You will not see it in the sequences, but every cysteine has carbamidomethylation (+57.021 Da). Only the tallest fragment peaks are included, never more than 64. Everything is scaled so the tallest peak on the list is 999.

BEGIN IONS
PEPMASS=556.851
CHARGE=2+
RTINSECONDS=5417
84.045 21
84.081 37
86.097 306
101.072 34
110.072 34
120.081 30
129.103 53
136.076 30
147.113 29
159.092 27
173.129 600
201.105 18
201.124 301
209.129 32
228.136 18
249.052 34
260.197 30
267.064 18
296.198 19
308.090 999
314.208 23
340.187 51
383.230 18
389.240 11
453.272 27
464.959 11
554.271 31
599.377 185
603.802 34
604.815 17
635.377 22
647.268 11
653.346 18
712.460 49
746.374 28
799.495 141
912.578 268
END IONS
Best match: TVLSLPLELK (prob. 99%)
Modified residues: none; Chemical formula: C52H93N11O15; Bond coverage: 7 of 9; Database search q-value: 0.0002; Protein's organism: Ixodes scapularis
Fragment ions: 84.045 [immonium E-H2O], 84.081 [immonium K-NH3], 86.097 [immonium L/I], 129.103 [y1-H2O], 147.113 [y1], 173.129 [a2], 201.124 [b2], 260.197 [y2], 296.198 [b3-H2O], 314.208 [b3], 340.187 [internal PLE], 383.230 [b4-H2O], 389.240 [y3], 453.272 [internal LPLE], 599.377 [y5], 712.460 [y6], 799.495 [y7], 912.578 [y8]

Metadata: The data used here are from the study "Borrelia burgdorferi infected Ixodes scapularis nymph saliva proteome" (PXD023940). Sample conditions: organism: Ixodes scapularis; material: saliva. Proteolytic enzyme: trypsin. Instrument | Q Exactive.